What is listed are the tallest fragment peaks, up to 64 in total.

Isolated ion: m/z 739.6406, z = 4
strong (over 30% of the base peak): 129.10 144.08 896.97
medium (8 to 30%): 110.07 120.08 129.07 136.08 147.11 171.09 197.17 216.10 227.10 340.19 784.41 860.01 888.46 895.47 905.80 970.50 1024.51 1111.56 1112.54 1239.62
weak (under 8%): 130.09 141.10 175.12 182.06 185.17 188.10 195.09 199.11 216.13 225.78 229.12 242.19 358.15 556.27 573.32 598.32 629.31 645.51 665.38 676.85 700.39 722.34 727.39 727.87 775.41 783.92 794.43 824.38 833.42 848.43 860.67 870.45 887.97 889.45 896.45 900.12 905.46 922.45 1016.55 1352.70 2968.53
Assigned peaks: 110.07 imm. H, 120.08 imm. F, 129.10 y1-H2O, 130.09 y1-NH3, 147.11 y1, 188.10 int(QS-CO), 199.11 int(PE-CO), 216.10 int(QS), 216.13 int(SK), 227.10 int(PE), 242.19 b2, 340.19 int(PEL), 556.27 y9(2+), 573.32 b10-H2O(2+), 598.32 y15(3+), 665.38 y5, 676.85 y11(2+), 700.39 b6, 727.39 y12(2+), 775.41 y13-NH3(2+), 783.92 y13(2+), 784.41 b7-NH3, 794.43 y6, 848.43 y14(2+), 870.45 b8-H2O, 887.97 y15-H2O(2+), 888.46 b8, 895.47 y7, 896.97 y15(2+), 905.46 y23(3+), 905.80 y23(3+)+i, 970.50 y16(2+), 1016.55 b9, 1024.51 y8, 1111.56 y9, 1239.62 y10, 1352.70 y11
Peptide candidates:
  KIVTEETSKFPELTLQSETEQRPHK	99%
Molecular formula: C129H211N35O44; Calculated monoisotopic mass: 2954.5349 Da; Precursor error: -0.5 ppm; Explained intensity: 63%; Cleavages seen: 16 of 24

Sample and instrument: Digestion was done with trypsin. Fragmented using HCD.